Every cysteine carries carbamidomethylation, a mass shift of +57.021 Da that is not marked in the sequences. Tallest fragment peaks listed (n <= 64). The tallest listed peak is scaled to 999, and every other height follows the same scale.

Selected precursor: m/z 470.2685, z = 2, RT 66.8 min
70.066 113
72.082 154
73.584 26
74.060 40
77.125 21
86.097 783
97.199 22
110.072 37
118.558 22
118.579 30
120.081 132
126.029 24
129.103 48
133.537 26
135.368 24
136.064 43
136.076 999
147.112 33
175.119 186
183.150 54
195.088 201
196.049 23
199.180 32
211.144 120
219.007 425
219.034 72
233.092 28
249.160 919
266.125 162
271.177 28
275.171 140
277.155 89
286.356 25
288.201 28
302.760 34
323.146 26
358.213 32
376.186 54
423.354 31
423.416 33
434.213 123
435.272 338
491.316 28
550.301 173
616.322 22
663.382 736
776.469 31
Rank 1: YILDFLR
Conf.: likely
Alternatives: YLLDFLR, unlikely; YLIDFLR, unlikely
I/L variants: identical fragment masses.
Annotation for the leading candidate: 136.08 = immonium Y | 249.16 = a2 | 86.10 = immonium L/I | 663.38 = y5 | 435.27 = y3 | 175.12 = y1 | 550.30 = y4 | 120.08 = immonium F | 277.16 = b2 | 376.19 = int. LDF | 776.47 = y6 | 271.18 = y2-NH3 | 288.20 = y2

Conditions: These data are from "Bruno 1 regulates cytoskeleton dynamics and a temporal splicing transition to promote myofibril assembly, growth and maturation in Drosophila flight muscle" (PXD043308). The sample was prepared from Drosophila melanogaster. Experimental condition: material: flight muscle. Digestion protease: trypsin. Instrument = Q Exactive HF; fragmentation = HCD.